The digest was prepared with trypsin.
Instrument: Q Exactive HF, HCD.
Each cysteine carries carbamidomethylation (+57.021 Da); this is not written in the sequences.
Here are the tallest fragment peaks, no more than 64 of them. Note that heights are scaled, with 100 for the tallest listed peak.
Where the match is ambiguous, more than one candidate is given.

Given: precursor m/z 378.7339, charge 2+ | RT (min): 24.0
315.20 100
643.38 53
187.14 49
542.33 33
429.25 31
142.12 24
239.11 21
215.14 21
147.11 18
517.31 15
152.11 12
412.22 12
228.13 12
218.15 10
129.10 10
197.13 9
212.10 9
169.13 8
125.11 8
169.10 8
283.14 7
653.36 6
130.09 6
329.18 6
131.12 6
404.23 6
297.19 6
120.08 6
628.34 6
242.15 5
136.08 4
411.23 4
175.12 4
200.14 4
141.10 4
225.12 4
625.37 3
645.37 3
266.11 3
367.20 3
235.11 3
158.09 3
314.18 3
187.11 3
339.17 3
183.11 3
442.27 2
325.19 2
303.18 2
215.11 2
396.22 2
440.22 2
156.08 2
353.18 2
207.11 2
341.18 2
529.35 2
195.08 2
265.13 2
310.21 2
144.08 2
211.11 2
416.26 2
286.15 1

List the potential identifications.
LTINPAK
Estimated probability: 0.99
Competing matches: none

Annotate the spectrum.
129.10 y1-H2O
130.09 y1-NH3
141.10 int. PA-CO
147.11 y1
169.10 int. PA
187.14 a2
197.13 b2-H2O
200.14 y2-H2O
212.10 int. NP
215.14 b2
218.15 y2
228.13 int. IN
283.14 int. NPA
297.19 y3-H2O
310.21 b3-H2O
315.20 y3
325.19 int. INP
329.18 int. TIN
396.22 int. INPA
411.23 y4-H2O
412.22 y4-NH3
429.25 y4
442.27 b4
542.33 y5
625.37 y6-H2O
643.38 y6

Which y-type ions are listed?
y1, y2, y3, y4, y5 and y6.

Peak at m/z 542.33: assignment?
m/z 542.33 corresponds to y5, i.e. the last 5 residues (INPAK), charge 1+.